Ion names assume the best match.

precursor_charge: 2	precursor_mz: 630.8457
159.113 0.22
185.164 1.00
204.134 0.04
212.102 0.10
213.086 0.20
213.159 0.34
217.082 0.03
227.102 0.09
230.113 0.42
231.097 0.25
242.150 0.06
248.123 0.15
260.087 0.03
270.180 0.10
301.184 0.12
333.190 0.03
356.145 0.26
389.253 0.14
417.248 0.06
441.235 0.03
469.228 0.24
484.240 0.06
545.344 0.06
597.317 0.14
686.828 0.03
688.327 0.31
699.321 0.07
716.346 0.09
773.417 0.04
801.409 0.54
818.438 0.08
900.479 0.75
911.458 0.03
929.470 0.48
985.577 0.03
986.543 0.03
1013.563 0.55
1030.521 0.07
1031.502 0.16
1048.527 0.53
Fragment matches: 248.123 (y2 +QT) | 716.346 (y6) | 1048.527 (y9 +GFK) | 213.159 (b2 +VI) | 270.180 (b3 +G) | 417.248 (b4 +F) | 545.344 (b5 +K) | 900.479 (b8 +PEE) | 1013.563 (b9 +I) | 230.113 (y2-H2O) | 231.097 (y2-NH3) | 699.321 (y6-NH3) | 1030.521 (y9-H2O) | 1031.502 (y9-NH3) | 185.164 (a2) | 389.253 (a4) | 227.102 (internal PE) | 242.150 (internal IQ) | 333.190 (internal GFK) | 356.145 (internal PEE) | 469.228 (internal PEEI) | 484.240 (internal KPEE)
Suggested sequence: VIGFKPEEIQT
Confidence: 99%
Cleavages seen: 6 of 10
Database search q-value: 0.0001
Protein: Unconventional myosin-Id (MYO1D, O94832)
Position in protein: 256-266
Termini: one end was not made by the enzyme

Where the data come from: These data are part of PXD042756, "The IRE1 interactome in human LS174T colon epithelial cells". Species sampled: Homo sapiens. The sample: strain: LS174T; material: colon epithelial cell line. enzyme=trypsin. Acquired on Q Exactive. These are deconvoluted peaks, so an ion of higher charge, the precursor included, can appear at its 1+ m/z.